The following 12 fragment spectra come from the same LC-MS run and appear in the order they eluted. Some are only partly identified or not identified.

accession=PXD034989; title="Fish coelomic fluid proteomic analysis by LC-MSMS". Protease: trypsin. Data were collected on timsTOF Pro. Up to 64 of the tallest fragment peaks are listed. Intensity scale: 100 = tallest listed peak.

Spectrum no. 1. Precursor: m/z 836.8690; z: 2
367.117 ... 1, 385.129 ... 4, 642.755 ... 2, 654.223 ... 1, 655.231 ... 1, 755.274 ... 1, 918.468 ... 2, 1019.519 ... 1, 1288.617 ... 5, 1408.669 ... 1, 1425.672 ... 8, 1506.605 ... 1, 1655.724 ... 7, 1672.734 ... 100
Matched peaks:
y8: 918.468
y9: 1019.519
y12: 1288.617
y13: 1425.672
b3: 385.129
b6: 654.223
b7: 755.274
b12++: 642.755
b3-H2O: 367.117
parent: 1672.734
Peptide: C[Carbamidomethyl]SHPGDTPNGNFELK
Confidence in the match: 90%

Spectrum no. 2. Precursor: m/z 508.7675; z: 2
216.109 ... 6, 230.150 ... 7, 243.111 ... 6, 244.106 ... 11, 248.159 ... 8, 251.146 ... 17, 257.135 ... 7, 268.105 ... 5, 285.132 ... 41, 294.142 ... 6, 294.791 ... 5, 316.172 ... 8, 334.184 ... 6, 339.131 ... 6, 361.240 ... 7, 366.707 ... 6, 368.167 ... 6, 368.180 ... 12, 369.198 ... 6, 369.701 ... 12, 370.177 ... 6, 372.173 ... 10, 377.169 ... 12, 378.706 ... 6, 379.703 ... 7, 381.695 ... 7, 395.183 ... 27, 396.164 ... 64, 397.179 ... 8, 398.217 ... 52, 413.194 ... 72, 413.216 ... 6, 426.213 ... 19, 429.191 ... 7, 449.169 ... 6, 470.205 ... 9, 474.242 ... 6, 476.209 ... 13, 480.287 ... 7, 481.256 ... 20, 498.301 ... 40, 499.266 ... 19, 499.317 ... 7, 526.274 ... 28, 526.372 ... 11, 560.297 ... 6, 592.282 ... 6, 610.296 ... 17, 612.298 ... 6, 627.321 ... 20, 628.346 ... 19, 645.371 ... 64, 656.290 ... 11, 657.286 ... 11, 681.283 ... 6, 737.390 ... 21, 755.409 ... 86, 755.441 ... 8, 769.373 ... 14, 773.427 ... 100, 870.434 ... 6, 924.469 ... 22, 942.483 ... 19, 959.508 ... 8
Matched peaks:
y2: 248.159
y3: 361.240
y4: 498.301
y5: 645.371
y6: 773.427
y7: 959.508
b2: 244.106
b5: 656.290
b6: 769.373
b7: 870.434
y2-H2O: 230.150
y4-H2O: 480.287
y5-NH3: 628.346
y6-H2O: 755.409
y6-NH3++: 378.706
y7-NH3: 942.483
a2: 216.109
int FHL: 398.217
int QFH: 413.194
int FHLT: 499.266
int QFHL: 526.274
Peptide: GWQFHLTK
Confidence in the match: 99%

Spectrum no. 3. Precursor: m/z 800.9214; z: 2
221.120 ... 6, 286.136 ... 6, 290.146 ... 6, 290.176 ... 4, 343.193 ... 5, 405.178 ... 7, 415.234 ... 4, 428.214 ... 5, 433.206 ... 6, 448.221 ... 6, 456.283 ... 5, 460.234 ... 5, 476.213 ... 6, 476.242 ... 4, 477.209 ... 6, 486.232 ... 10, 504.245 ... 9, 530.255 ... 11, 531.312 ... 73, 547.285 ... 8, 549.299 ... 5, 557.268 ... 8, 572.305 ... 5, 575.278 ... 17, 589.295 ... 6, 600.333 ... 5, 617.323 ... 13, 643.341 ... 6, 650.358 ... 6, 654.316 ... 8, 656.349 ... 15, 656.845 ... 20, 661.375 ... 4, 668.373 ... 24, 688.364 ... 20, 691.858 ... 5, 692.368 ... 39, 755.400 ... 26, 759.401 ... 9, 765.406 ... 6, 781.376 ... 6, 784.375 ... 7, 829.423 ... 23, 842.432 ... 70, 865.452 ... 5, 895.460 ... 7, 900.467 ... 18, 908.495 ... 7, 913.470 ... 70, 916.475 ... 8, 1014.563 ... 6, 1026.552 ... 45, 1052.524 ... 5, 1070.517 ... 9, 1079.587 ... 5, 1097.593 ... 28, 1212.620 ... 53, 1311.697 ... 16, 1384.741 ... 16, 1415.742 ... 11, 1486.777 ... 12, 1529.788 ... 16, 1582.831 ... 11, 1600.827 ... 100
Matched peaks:
y5: 531.312
y6: 668.373
y7: 755.400
y8: 842.432
y9: 913.470
y10: 1026.552
y11: 1097.593
y11++: 549.299
y12: 1212.620
y13: 1311.697
y13++: 656.349
y14++: 691.858
y15: 1529.788
y15++: 765.406
b3: 290.146
b5: 504.245
b6: 575.278
b7: 688.364
b8: 759.401
b11: 1070.517
y6-H2O: 650.358
y9-H2O: 895.460
y11-H2O: 1079.587
b5-H2O: 486.232
b6-H2O: 557.268
b11-H2O: 1052.524
a6: 547.285
parent: 1600.827
int FAVD: 433.206
y13++ 13C: 656.845
Peptide: AFAVDALASSHPLSSK
Confidence in the match: 99%
Further peaks fit a co-eluting peptide: IATGLMLAHPYGVTR (2+), giving b5 456.283, y6 692.368, y7 829.423, y8 900.467, b9 908.495, y13 1415.742, y14 1486.777

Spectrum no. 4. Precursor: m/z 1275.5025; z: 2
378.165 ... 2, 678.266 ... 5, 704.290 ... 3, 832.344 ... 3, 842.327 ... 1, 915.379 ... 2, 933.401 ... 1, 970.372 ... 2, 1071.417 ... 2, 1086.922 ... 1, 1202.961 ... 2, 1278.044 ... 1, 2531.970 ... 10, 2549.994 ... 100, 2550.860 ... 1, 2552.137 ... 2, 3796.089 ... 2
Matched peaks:
y5: 678.266
y7: 970.372
y8: 1071.417
y17++: 1086.922
b3: 378.165
b5: 704.290
b6: 832.344
b7: 933.401
b7-H2O: 915.379
parent: 2549.994
Peptide: VYDYYQTSDQSETEYSFHC[Carbamidomethyl]Q
Confidence in the match: 90%

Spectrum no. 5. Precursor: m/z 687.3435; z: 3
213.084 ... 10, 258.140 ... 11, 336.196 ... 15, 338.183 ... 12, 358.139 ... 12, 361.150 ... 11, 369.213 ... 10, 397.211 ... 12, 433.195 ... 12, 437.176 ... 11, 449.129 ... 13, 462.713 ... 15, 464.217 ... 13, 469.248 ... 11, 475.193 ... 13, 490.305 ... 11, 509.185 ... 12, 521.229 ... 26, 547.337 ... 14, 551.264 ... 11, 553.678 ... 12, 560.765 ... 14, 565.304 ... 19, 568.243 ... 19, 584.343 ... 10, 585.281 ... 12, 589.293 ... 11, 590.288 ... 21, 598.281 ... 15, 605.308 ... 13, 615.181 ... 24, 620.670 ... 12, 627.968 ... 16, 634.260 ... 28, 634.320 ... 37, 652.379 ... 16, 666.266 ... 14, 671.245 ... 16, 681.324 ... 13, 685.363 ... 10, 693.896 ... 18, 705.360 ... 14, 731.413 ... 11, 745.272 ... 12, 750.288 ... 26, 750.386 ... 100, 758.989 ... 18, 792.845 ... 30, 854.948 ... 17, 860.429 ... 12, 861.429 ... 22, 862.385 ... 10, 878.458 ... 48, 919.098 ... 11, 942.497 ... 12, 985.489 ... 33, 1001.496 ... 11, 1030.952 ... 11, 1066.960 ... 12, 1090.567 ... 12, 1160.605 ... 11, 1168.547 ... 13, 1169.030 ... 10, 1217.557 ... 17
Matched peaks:
y2: 338.183
y4: 565.304
y6: 750.386
y7: 878.458
b6: 634.320
y7-NH3: 861.429
y10-NH3: 1168.547
b2-NH3: 213.084
b4-NH3: 397.211
b10-H2O: 1001.496
Peptide: QTAIGYLQSGYQGQLNYR
Confidence in the match: 90%

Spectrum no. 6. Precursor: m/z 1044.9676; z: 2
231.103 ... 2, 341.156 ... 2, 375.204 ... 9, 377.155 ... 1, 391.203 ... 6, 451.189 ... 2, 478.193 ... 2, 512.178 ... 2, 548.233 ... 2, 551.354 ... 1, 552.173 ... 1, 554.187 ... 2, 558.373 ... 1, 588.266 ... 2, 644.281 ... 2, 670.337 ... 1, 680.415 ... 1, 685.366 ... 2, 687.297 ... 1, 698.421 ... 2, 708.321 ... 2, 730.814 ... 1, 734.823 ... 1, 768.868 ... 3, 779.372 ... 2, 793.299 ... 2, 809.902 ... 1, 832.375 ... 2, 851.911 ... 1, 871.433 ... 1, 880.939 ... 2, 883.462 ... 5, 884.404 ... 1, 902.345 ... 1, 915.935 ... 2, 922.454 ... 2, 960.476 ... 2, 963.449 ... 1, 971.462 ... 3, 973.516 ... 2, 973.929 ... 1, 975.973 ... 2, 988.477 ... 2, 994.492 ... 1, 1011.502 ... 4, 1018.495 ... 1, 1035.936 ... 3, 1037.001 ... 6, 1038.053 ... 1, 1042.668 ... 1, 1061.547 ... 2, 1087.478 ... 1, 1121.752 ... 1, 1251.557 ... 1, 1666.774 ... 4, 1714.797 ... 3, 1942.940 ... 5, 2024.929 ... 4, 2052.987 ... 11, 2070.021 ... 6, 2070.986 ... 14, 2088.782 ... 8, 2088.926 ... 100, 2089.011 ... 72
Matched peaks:
y3: 391.203
y9: 960.476
y15: 1666.774
b5: 554.187
parent: 2088.926
Peptide: SGYDMPDTYVENVAGVPM[Oxidation]K
Confidence in the match: 55%

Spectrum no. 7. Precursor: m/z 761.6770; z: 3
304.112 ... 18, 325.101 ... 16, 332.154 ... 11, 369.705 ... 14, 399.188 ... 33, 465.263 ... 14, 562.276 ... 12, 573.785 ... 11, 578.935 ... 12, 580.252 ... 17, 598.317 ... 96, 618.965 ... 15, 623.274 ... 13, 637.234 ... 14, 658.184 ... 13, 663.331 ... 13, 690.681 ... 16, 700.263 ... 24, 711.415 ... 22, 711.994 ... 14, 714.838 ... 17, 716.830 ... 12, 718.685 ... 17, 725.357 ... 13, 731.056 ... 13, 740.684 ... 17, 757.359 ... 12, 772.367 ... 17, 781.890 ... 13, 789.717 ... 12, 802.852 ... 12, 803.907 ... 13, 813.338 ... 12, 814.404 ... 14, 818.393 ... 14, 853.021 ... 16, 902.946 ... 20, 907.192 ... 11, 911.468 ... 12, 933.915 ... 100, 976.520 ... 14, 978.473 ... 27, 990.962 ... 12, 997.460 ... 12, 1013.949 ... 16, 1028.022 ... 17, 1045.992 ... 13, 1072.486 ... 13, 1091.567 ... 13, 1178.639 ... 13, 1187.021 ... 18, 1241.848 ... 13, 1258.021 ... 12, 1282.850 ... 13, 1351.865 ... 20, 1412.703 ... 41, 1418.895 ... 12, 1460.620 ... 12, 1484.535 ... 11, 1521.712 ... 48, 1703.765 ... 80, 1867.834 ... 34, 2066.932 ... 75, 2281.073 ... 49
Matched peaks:
y6: 598.317
y7: 711.415
y9: 976.520
y11++: 663.331
y12: 1412.703
y13++: 772.367
y14: 1703.765
y15++: 933.915
y17: 2066.932
b3: 304.112
b5: 580.252
b4-H2O: 399.188
Peptide: DTSLYC[Carbamidomethyl]MSWYHQIPGEAPK
Confidence in the match: 99%

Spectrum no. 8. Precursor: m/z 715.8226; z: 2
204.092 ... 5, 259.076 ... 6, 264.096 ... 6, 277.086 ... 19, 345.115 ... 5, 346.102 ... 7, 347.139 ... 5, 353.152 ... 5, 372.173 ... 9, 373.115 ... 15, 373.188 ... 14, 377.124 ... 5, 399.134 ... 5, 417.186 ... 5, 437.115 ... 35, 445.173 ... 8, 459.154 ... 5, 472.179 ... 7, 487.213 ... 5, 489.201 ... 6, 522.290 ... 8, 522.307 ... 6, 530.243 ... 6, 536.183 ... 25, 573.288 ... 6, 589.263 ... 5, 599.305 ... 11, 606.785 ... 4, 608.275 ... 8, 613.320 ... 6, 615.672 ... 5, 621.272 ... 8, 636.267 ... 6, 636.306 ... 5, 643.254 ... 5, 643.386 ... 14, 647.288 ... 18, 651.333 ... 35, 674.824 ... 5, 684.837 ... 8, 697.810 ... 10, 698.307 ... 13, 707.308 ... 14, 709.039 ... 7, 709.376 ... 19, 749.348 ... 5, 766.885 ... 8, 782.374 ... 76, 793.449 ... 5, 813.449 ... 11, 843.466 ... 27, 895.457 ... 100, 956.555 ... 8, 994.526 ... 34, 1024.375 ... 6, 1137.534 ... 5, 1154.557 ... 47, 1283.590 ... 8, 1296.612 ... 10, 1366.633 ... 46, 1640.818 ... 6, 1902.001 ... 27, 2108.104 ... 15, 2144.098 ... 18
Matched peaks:
y4: 522.290
y5: 651.333
y6: 782.374
y7: 895.457
y8: 994.526
y9: 1154.557
y10: 1283.590
b2: 277.086
b3: 437.115
b4: 536.183
b8: 1024.375
y9-NH3: 1137.534
b2-H2O: 259.076
b3-CH4SO: 373.115
parent-NH3++: 707.308
int C[Carbamidomethyl]VL: 373.188
int LMED: 489.201
Peptide: M[Oxidation]EC[Carbamidomethyl]VLMEDFLK
Confidence in the match: 99%
Further peaks fit a co-eluting peptide: EAM[Oxidation]QLEAGAGVAIR (2+), giving b5 589.263, y7 643.386, y9 843.466, y10 956.555

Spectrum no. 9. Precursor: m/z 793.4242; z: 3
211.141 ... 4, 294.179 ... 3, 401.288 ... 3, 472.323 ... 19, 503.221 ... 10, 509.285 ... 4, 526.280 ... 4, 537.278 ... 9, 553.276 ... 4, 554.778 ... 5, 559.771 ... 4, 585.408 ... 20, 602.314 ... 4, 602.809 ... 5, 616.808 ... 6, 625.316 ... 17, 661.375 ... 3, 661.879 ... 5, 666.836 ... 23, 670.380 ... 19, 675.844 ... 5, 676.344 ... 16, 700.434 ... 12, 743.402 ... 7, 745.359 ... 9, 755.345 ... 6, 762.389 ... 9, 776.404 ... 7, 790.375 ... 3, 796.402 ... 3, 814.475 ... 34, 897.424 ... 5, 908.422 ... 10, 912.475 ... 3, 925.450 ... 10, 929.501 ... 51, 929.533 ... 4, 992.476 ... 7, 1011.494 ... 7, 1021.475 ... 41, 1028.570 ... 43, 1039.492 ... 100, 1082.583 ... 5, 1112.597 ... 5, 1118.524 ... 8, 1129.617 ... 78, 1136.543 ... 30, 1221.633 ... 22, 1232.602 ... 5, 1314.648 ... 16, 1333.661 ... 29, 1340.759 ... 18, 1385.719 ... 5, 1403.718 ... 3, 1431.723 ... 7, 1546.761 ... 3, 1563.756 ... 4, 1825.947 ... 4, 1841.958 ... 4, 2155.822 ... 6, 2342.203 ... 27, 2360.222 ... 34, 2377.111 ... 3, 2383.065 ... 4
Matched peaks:
y3: 401.288
y4: 472.323
y5: 585.408
y6: 700.434
y7: 814.475
y8: 929.501
y9: 1028.570
y10: 1129.617
y12++: 670.380
y16: 1841.958
b5: 537.278
b7: 762.389
b8: 925.450
b9: 1039.492
b10: 1136.543
b11++: 625.316
b12++: 675.844
b16++: 897.424
y8-NH3: 912.475
y10-NH3: 1112.597
y12-H2O++: 661.375
b7-NH3: 745.359
b8-NH3: 908.422
b9-H2O: 1021.475
b10-H2O: 1118.524
b10-H2O++: 559.771
b11-NH3: 1232.602
b11-NH3++: 616.808
b12-NH3: 1333.661
b12-H2O++: 666.836
b13-H2O: 1431.723
b14-H2O: 1546.761
a5: 509.285
a9: 1011.494
int PQYN: 503.221
y12-H2O++ 13C: 661.879
Peptide: QSIAHPQYNPLTVDNDIALLR
Confidence in the match: 99%

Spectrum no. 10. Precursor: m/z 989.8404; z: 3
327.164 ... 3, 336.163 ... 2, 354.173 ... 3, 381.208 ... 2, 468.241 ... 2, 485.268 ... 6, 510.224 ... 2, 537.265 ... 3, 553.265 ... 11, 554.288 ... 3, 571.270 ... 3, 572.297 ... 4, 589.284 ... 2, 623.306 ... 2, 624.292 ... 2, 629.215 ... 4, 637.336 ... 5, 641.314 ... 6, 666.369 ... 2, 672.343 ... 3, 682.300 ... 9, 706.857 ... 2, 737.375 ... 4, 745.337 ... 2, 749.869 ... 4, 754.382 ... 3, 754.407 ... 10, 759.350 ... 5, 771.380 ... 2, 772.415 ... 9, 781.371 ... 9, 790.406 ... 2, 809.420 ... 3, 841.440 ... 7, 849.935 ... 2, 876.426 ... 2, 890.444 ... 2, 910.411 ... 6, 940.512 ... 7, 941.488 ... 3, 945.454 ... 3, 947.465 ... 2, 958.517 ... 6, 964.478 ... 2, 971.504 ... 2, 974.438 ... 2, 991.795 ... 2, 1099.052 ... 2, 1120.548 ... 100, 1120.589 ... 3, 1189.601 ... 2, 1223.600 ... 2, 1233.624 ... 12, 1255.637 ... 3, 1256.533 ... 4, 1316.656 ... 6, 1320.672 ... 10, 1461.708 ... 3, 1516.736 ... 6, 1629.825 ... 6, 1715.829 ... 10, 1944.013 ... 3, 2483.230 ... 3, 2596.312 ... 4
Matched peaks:
y4: 553.265
y5: 682.300
y6: 781.371
y7: 910.411
y9: 1120.548
y10: 1233.624
y11: 1320.672
y23: 2483.230
y24: 2596.312
b5: 485.268
b6: 572.297
b8: 772.415
b10: 958.517
y22-H2O++: 1189.601
b4-H2O: 354.173
b5-NH3: 468.241
b6-H2O: 554.288
b7-H2O: 641.314
b8-H2O: 754.407
b9-H2O: 841.440
b10-H2O: 940.512
b10-NH3: 941.488
b13-H2O: 1255.637
b16-H2O: 1516.736
b17-H2O: 1629.825
Peptide: GNSLLSSISVSDLSSSLSLPLEVEYQDK
Confidence in the match: 90%

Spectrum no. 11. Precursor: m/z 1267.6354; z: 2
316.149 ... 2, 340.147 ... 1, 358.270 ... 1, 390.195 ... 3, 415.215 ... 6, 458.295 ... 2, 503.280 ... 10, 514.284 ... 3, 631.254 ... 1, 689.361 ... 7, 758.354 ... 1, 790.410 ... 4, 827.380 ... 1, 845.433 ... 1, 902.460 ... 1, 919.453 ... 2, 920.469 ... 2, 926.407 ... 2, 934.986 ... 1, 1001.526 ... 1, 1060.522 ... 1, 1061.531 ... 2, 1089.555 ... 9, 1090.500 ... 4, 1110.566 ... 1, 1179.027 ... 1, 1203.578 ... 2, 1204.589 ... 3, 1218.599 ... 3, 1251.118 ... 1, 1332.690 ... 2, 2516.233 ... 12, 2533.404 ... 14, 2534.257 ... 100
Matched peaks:
y3: 390.195
y4: 503.280
y5: 689.361
y6: 790.410
y7: 919.453
y9: 1089.555
y10: 1218.599
y18++: 1060.522
b3: 316.149
b4: 415.215
b5: 514.284
b10: 1090.500
b11: 1203.578
b9-NH3: 926.407
parent: 2534.257
b11 13C: 1204.589
Peptide: SDLVVNDEAFLLEGLETWIQDK
Confidence in the match: 99%

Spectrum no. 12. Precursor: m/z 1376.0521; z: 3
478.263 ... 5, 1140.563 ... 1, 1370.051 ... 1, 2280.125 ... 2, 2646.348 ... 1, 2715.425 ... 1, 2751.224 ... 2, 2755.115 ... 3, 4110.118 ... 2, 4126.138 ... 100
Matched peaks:
y4: 478.263
b23: 2280.125
b23++: 1140.563
b28-H2O: 2715.425
parent-H2O+++: 1370.051
parent: 4126.138
Peptide: AGDITANEAGQALVVAFNHLSAEPVSVALAQEFLTIPFSK
Confidence in the match: 60%